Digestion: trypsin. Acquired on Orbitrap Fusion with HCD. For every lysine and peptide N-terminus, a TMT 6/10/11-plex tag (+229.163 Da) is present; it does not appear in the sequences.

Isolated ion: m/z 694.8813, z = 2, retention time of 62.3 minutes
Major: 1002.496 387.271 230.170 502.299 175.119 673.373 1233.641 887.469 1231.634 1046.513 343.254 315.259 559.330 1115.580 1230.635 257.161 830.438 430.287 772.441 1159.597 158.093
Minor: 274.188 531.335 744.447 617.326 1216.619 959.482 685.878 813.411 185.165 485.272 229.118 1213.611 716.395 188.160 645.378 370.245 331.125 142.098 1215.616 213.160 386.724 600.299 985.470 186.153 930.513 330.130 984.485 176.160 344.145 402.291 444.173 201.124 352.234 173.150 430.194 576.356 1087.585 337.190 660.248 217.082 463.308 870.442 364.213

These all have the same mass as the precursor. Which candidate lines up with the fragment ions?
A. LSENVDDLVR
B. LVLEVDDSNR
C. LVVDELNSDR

LSENVDDLVR (A). Number of matched b and y ions: 17 for A, 3 for B and 3 for C.

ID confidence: 0.99
Explained peaks:
| m/z | ion |
|---|---|
| 158.093 | y1-NH3 |
| 175.119 | y1 |
| 185.165 | internal-LV-CO |
| 201.124 | internal-DL-CO |
| 213.160 | internal-LV |
| 217.082 | internal-SE |
| 229.118 | internal-DL |
| 230.170 | cleaved tag |
| 257.161 | y2-NH3 |
| 274.188 | y2 |
| 315.259 | a1 |
| 330.130 | internal-VDD |
| 331.125 | internal-SEN |
| 343.254 | b1 |
| 344.145 | internal-DDL |
| 370.245 | y3-NH3 |
| 387.271 | y3 |
| 402.291 | a2 |
| 430.194 | internal-SENV |
| 430.287 | b2 |
| 444.173 | internal-NVDD |
| 485.272 | y4-NH3 |
| 502.299 | y4 |
| 531.335 | a3 |
| 559.330 | b3 |
| 600.299 | y5-NH3 |
| 617.326 | y5 |
| 645.378 | a4 |
| 673.373 | b4 |
| 685.878 | parent-H2O^2 |
| 716.395 | y6 |
| 744.447 | a5 |
| 772.441 | b5 |
| 813.411 | y7-NH3 |
| 830.438 | y7 |
| 870.442 | b6-NH3 |
| 887.469 | b6 |
| 959.482 | y8 |
| 984.485 | b7-H2O |
| 985.470 | b7-NH3 |
| 1002.496 | b7 |
| 1046.513 | y9 |
| 1087.585 | a8 |
| 1115.580 | b8 |